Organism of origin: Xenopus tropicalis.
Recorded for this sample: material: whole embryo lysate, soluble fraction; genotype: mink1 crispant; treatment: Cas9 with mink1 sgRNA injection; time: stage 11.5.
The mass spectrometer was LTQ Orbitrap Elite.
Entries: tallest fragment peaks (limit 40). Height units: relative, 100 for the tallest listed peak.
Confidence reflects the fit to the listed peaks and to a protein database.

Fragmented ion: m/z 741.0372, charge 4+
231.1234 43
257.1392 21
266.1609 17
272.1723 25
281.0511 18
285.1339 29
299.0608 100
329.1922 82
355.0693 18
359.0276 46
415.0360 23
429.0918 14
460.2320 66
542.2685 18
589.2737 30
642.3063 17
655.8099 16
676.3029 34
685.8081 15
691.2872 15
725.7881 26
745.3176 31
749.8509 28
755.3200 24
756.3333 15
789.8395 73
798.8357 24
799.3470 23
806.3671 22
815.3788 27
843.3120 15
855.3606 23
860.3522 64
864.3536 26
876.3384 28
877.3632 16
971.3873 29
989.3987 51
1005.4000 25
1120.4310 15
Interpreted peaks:
272.17,y2
329.19,y3
460.23,y4
589.27,y5
676.30,y6
843.31,y7
266.16,b2
542.27,b4
691.29,b12^2+
755.32,b14^2+
798.84,b15^2+
864.35,b16^2+
745.32,y7-98
860.35,y8-98
989.40,y9-98
1005.40,b8-18
642.31,b12-98^2+
749.85,b15-98^2+
789.84,b15-18^2+
815.38,b16-98^2+
855.36,b16-18^2+
257.14,int(HF-28)
285.13,int(HF)
799.35,b15^2+ M+1
Best hit: KHFES[Phospho]TGRASAEGASMM[Oxidation]EDS[Phospho]SEMGPR
Probability: 0.70
Lower-ranked matches: KHFESTGRAS[Phospho]AEGASM[Oxidation]MEDS[Phospho]SEMGPR [0.15]; KHFES[Phospho]TGRASAEGASM[Oxidation]MEDS[Phospho]SEMGPR [0.10]
Measured neutral mass: 2960.120 Da